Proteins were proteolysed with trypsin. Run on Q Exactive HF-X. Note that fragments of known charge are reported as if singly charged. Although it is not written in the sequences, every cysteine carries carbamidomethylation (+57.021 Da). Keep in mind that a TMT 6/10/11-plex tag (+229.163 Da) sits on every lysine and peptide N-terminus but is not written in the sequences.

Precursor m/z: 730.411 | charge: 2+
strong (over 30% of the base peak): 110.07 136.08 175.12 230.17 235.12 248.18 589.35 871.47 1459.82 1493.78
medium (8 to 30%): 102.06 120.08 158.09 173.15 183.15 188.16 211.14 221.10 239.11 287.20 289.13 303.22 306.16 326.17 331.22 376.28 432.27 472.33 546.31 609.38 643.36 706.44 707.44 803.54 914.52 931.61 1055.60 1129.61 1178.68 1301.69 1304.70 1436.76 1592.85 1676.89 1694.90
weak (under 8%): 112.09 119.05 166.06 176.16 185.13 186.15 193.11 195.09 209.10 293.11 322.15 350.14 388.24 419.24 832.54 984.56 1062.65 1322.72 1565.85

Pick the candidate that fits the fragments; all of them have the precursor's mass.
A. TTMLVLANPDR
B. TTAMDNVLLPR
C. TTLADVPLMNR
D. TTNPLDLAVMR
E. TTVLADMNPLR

Best fit: D

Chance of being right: 99%
Ions assigned: 230.17 = intact tag; 175.12 = y1; 1459.82 = p; 589.35 = y5; 871.47 = b6; 546.31 = b3; 331.22 = b1; 326.17 = PLD internal; 914.52 = y8; 306.16 = y2; 289.13 = y2-NH3; 643.36 = b4; 303.22 = a1; 158.09 = y1-NH3; 432.27 = b2; 1055.60 = b8; 1129.61 = y10; 984.56 = b7; 112.09 = Imm-R-NH3